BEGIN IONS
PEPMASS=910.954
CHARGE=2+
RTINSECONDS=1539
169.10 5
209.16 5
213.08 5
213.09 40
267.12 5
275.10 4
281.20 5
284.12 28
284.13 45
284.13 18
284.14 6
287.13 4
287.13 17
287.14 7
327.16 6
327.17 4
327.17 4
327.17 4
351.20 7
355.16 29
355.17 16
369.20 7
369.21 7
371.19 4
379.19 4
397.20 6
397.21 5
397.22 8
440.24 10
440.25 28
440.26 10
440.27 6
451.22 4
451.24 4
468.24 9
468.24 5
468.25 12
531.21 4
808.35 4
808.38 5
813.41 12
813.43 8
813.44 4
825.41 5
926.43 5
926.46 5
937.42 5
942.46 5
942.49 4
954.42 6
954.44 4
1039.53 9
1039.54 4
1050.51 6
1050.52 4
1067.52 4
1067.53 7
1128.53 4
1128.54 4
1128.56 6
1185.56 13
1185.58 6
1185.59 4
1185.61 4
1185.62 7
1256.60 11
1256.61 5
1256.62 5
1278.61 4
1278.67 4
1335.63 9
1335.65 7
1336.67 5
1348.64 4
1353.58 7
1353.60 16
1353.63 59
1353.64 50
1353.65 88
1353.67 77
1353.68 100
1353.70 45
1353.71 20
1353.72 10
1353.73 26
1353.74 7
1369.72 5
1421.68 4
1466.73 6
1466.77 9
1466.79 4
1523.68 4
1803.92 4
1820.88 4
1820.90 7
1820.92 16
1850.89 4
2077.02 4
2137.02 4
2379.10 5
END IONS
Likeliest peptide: APDALPAGWEQRELPNG
Est. probability: 0.99
Theoretical neutral mass: 1819.8853 Da
Backbone bonds with an ion: 11 of 16
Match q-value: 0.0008
Neutral mass: 1819.893 Da
Order not fixed by the main ion series: A1-P2, Q11-E13, P15-G17
Assigned peaks: 287.13 -> y3, 813.43 -> y7, 942.46 -> y8, 1128.54 -> y9, 1185.56 -> y10, 1256.60 -> y11, 1353.65 -> y12, 1466.73 -> y13, 169.10 -> b2, 284.13 -> b3, 355.17 -> b4, 468.24 -> b5, 1421.68 -> b13, 1335.65 -> y12-18, 327.17 -> a4, 440.25 -> a5, 1820.88 -> precursor, 397.20 -> PDAL internal, 1336.67 -> y12-18+i

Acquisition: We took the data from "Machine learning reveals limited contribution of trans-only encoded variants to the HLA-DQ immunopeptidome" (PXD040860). The origin of the sample is Homo sapiens. Measurement was carried out with no protease digestion. Instrument for these spectra: TripleTOF 5600.